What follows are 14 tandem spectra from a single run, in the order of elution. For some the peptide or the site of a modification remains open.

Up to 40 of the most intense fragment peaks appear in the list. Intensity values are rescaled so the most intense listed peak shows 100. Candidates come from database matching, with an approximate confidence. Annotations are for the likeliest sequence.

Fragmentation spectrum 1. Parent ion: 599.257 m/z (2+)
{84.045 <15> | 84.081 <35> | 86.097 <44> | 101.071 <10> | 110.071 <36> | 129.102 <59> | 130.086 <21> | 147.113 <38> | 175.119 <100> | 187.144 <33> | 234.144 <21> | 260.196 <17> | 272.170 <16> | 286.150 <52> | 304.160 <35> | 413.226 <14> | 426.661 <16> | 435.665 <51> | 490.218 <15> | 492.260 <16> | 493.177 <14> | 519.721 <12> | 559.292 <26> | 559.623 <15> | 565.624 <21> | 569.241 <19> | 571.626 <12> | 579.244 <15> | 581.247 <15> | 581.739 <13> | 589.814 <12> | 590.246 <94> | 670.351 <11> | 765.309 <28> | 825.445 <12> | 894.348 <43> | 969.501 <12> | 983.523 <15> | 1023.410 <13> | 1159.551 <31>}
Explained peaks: 175.119 y1 +R; 304.160 y2 +E; 490.218 y4 +GE; 493.177 y8^2; 579.244 b5; 765.309 b7 +EG; 894.348 b8 +E; 286.150 y2-H2O; 590.246 precursor-H2O^2; 84.045 Imm-E-H2O; 86.097 Imm-L/I
Likeliest peptide: VLDVNEGEER and a calcium ion in place of two protons (+37.947 Da), position not fixed by the fragments, probability 0.90

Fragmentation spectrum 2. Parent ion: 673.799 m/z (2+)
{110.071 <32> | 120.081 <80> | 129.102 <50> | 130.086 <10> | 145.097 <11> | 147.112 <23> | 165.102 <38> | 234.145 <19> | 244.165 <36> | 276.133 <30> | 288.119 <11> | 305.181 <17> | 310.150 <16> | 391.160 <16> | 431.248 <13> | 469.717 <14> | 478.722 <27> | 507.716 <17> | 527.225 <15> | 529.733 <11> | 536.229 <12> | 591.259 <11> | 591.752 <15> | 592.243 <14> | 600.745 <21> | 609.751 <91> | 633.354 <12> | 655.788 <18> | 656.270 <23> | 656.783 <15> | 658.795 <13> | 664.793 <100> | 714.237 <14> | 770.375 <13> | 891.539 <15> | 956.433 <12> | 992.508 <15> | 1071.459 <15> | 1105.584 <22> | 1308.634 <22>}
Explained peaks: 147.112 y1 +K; 305.181 y3 +SA; 633.354 y7; 956.433 y10 +AD(+37.95)V; 478.722 y10^2; 1071.459 y11 +D; 536.229 y11^2; 276.133 b2 +FQ; 391.160 b3 +D; 714.237 b6 +AD(+37.95)V; 129.102 y1-H2O; 130.086 y1-NH3; 469.717 y10-H2O^2; 527.225 y11-H2O^2; 591.259 y12-H2O^2; 591.752 y12-NH3^2; 664.793 precursor-H2O^2; 120.081 Imm-F
Likeliest peptide: FQDADVAASVSAK and a calcium ion in place of two protons (+37.947 Da), position not fixed by the fragments, probability 0.40

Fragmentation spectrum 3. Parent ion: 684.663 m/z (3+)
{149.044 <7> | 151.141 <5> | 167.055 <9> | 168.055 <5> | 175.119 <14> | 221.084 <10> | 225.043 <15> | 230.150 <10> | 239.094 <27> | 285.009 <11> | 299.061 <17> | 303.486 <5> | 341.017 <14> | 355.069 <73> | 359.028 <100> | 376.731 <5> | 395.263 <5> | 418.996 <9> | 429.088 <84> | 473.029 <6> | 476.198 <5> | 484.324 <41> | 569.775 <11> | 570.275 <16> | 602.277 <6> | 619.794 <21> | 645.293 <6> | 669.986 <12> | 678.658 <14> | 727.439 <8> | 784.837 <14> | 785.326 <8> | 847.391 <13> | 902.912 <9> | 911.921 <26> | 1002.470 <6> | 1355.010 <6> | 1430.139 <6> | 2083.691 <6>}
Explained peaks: 175.119 y1 +R; 484.324 y4 +PLV; 727.439 y6 +KD; 847.391 y13^2; 911.921 y14^2 +E; 230.150 b2 +TK; 784.837 b12^2; 902.912 y14-H2O^2; 678.658 precursor-H2O^3
Likeliest peptide: TKEIENEWEQKDPLVR and a calcium ion in place of two protons (+37.947 Da), position not fixed by the fragments, probability 0.40

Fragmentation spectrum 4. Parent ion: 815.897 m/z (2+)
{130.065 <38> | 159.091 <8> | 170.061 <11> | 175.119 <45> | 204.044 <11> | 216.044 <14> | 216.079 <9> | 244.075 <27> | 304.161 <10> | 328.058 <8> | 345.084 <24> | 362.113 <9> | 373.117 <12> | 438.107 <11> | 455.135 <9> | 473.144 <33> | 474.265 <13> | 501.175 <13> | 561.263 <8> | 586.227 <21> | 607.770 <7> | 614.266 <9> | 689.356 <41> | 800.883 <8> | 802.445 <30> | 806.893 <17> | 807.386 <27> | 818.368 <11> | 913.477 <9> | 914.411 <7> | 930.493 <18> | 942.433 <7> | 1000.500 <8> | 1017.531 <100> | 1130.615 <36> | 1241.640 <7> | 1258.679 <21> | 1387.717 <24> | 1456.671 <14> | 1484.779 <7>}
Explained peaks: -
Likeliest peptide: unknown

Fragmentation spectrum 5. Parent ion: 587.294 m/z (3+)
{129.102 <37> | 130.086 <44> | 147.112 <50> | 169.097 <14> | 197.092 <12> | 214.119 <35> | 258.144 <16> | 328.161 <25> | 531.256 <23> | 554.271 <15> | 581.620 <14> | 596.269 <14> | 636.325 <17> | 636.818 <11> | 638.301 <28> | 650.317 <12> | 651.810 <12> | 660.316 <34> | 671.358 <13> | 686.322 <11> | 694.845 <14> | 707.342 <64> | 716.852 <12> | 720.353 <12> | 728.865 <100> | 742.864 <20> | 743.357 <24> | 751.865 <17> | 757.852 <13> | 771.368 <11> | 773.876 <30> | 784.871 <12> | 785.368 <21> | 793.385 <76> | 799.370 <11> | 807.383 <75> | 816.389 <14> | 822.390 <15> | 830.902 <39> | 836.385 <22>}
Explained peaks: 147.112 y1 +K; 660.316 y13^2; 716.852 y14^2 +I; 773.876 y15^2 +N; 830.902 y16^2 +N; 554.271 y16^3; 214.119 b2 +VN; 328.161 b3 +N; 129.102 y1-H2O; 130.086 y1-NH3; 651.810 y13-NH3^2; 822.390 y16-NH3^2; 197.092 b2-NH3; 581.620 precursor-NH3^3
Likeliest peptide: VNNIGPGAINTPINAEK + a calcium ion in place of two protons (+37.947 Da) (site open), probability 0.40

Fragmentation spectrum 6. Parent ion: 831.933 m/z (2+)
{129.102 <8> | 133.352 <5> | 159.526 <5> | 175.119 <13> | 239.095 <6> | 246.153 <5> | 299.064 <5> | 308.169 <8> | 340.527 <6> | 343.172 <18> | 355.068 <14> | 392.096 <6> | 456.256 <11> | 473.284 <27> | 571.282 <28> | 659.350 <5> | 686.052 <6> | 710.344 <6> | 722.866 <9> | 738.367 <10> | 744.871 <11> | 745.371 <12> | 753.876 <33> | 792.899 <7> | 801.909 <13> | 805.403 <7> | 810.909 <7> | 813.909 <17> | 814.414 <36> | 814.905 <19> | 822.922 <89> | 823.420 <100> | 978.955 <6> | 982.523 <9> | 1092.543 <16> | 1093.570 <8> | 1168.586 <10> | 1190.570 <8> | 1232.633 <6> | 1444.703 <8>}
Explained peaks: 175.119 y1 +R; 246.153 y2 +A; 473.284 y4 +NI; 753.876 y14^2; 343.172 b3 +RAD; 456.256 b4 +L; 571.282 b5 +D; 982.523 b9; 1190.570 b11 +AD(+21.98); 744.871 b14^2 +NIA; 745.371 y14-NH3^2; 822.922 precursor-H2O^2; 823.420 precursor-NH3^2
Likeliest peptide: RADLDAQLVADNIAR plus a sodium ion in place of a proton (+21.982 Da), site not determined, probability 0.90

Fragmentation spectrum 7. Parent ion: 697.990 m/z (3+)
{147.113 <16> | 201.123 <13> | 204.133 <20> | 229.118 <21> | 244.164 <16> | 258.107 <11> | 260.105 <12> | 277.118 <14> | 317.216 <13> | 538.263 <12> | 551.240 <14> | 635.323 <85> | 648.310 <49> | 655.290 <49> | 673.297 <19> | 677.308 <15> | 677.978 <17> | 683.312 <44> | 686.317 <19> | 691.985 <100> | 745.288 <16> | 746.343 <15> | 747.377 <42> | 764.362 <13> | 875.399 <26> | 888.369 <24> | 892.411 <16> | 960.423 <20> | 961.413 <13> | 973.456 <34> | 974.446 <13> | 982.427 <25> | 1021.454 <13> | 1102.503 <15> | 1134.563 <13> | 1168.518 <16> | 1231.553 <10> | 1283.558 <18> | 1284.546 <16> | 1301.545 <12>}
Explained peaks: 147.113 y1 +K; 204.133 y2 +G; 317.216 y3 +L; 673.297 y11^2; 648.310 b5; 747.377 b6 +V; 973.456 b8 +PE; 1102.503 b9 +E; 1231.553 b10 +E; 888.369 b14^2; 551.240 y9-H2O^2; 691.985 precursor-H2O^3
Likeliest peptide: SFRQEVPEEEYTIELGK, carrying a calcium ion in place of two protons (+37.947 Da) at an undetermined site, probability 0.90

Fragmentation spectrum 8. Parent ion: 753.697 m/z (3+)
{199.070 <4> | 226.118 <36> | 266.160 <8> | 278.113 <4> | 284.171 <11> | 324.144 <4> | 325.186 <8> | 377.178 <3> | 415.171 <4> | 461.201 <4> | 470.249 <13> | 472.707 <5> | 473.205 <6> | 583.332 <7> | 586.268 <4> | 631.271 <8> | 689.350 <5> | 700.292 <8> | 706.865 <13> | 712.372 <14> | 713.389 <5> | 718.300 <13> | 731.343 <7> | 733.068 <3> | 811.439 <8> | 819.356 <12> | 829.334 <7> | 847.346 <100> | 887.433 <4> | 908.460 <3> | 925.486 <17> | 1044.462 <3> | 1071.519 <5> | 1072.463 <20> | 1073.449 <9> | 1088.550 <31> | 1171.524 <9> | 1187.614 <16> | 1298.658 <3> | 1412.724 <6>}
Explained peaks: 284.171 y2 +HK; 470.249 y3 +W; 583.332 y4 +I; 712.372 y5 +E; 811.439 y6 +V; 925.486 y7 +N; 1088.550 y8 +Y; 1187.614 y9 +V; 1412.724 y11 +PQ; 706.865 y11^2; 473.205 b4; 631.271 b6 +TG; 718.300 b7 +S; 847.346 b8 +E; 1072.463 b10 +PQ; 1171.524 b11 +V; 266.160 y2-H2O; 908.460 y7-NH3; 1071.519 y8-NH3; 1298.658 y10-NH3; 700.292 b7-H2O; 829.334 b8-H2O; 819.356 a8; 1044.462 a10; 226.118 internal-PQ; 278.113 internal-YN; 324.144 internal-WH; 325.186 internal-PQV; 377.178 internal-VYN
Likeliest peptide: M(+15.99)TIE(-18.01)TGSEPQVYNVEIWHK, probability 0.40; M(+15.99)T(-18.01)IETGSEPQVYNVEIWHK, probability 0.30; M(+15.99)TIET(-18.01)GSEPQVYNVEIWHK, probability 0.05; M(+15.99)TIETGS(-18.01)EPQVYNVEIWHK, probability 0.05

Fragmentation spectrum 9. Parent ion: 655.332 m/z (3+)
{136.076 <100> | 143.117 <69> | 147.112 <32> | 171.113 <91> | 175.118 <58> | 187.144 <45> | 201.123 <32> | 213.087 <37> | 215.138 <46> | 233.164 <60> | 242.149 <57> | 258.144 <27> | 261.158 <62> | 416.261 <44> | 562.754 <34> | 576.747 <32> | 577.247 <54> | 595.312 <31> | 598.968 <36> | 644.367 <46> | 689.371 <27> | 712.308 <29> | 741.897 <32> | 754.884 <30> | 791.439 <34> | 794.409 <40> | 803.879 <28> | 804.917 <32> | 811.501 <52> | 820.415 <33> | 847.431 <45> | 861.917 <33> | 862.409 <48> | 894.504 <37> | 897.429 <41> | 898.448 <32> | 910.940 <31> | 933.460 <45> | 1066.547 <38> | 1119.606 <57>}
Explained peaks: -
Likeliest peptide: not identified

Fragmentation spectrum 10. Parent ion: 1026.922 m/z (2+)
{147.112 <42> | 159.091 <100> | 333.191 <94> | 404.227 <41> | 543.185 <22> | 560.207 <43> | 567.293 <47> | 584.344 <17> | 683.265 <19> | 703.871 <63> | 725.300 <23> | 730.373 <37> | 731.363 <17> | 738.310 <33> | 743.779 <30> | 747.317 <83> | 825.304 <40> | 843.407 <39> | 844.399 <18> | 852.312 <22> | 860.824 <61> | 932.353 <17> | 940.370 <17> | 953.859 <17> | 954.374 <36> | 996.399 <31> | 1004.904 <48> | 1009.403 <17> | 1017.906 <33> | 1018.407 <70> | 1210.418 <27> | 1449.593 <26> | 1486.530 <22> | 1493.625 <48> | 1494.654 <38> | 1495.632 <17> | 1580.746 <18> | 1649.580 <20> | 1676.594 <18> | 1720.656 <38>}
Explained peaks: 147.112 y1 +K; 333.191 y2 +W; 404.227 y3 +A; 567.293 y4 +Y; 843.407 y6 +FE; 996.399 y7 +D(+37.96); 1493.625 y12; 747.317 y12^2; 560.207 b5; 1210.418 b11; 1486.530 b13 +FE; 1720.656 b15 +YA; 543.185 b5-NH3; 738.310 b7-H2O; 1017.906 precursor-H2O^2; 1018.407 precursor-NH3^2; 159.091 Imm-W
Likeliest peptide: WSNGDPVTAEDFEYAWK and a potassium ion in place of a proton (+37.956 Da), position not fixed by the fragments, probability 0.40

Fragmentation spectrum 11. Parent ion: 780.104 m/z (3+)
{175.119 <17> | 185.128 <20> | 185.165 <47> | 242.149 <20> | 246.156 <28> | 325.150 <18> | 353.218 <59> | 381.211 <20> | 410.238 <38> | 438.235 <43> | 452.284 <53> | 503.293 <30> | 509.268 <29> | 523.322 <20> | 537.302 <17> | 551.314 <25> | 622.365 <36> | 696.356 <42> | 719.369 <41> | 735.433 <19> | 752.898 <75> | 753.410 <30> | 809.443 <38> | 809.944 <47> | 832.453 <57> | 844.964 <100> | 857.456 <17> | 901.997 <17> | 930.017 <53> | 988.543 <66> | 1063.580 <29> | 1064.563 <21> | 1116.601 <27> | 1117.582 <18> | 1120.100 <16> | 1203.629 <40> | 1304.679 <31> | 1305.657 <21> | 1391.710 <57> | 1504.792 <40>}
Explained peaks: 175.119 y1 +R; 246.156 y2 +A; 503.293 y4 +KE; 719.369 y6 +TD; 832.453 y7 +L; 988.543 y9 +GV; 1116.601 y10 +Q; 1203.629 y11 +S; 1304.679 y12 +T; 1391.710 y13 +S; 696.356 y13^2; 1504.792 y14 +L; 752.898 y14^2; 809.443 y15^2 +I; 844.964 y16^2 +A; 930.017 y18^2 +GI; 1063.580 y21^2 +N(-17.03)GL; 537.302 b6; 185.165 a2; 185.128 internal-IA; 242.149 internal-GIA; 325.150 internal-N(-17.03)GLG; 381.211 internal-LN(-17.03)GL; 809.944 y15^2 isotope
Likeliest peptide: VLN(-17.03)GLGIAILSTSQGVLTDKEAR, probability 0.70

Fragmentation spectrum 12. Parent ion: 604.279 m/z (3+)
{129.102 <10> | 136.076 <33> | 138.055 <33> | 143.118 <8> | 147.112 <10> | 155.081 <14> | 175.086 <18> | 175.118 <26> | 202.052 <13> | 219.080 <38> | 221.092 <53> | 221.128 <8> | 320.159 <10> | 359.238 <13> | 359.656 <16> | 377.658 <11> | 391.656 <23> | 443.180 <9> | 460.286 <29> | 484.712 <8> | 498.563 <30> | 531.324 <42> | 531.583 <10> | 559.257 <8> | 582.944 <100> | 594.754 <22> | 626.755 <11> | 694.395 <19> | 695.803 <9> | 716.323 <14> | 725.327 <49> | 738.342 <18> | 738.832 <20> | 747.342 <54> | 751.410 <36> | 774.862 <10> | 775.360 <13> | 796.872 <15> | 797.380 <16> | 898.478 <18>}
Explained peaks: 175.118 y1 +R; 359.238 y3 +AL; 460.286 y4 +T; 531.324 y5 +A; 751.410 y7 +GY; 898.478 y8 +F; 747.342 y13^2; 498.563 y13^3; 796.872 y14^2 +V; 531.583 y14^3; 219.080 b2 +AM(+15.99); 738.342 y13-H2O^2; 738.832 y13-NH3^2; 155.081 b2-CH4SO; 582.944 precursor-CH4SO^3; 221.092 internal-GY; 136.076 Imm-Y; 797.380 y14^2 isotope
Likeliest peptide: AM(+15.99)VPLSEMFGYATALR with a calcium ion in place of two protons (+37.947 Da) (unlocalised), probability 0.90

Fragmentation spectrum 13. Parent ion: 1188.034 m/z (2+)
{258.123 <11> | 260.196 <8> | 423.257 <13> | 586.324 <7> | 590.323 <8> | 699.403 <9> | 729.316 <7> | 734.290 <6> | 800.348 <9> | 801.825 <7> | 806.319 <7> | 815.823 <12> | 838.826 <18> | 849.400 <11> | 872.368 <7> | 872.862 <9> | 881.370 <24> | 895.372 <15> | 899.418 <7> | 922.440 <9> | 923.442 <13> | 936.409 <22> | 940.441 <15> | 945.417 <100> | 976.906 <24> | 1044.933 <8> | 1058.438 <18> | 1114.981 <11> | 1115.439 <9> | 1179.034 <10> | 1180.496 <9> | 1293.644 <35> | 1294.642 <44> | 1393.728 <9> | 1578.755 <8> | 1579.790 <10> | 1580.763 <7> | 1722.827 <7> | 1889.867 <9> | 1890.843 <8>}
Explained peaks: -
Likeliest peptide: none found

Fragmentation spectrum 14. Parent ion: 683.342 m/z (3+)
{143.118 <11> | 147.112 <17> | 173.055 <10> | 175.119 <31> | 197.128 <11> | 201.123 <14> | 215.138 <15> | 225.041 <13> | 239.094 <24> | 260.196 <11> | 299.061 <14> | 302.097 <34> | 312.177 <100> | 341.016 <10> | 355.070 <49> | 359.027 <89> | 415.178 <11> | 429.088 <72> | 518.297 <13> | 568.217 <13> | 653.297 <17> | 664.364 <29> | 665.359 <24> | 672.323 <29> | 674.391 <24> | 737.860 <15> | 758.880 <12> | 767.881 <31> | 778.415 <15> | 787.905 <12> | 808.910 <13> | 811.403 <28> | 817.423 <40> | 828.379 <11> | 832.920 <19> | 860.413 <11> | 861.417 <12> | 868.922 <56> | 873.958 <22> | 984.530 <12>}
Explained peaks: 175.119 y1 +R; 312.177 y2 +H; 767.881 y14^2; 817.423 y15^2 +V; 873.958 y16^2 +I; 173.055 b2 +DG; 302.097 b3 +E; 415.178 b4 +I; 758.880 y14-H2O^2; 808.910 y15-NH3^2
Likeliest peptide: DGEIVAAPVLALSLSFDHR and a calcium ion in place of two protons (+37.947 Da), position not fixed by the fragments, probability 0.40

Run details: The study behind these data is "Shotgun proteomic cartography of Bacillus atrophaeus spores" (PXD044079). Sample from Bacillus atrophaeus ATCC 9372. The protein sample was treated with trypsin for digestion. Note that the instrument was Q Exactive HF.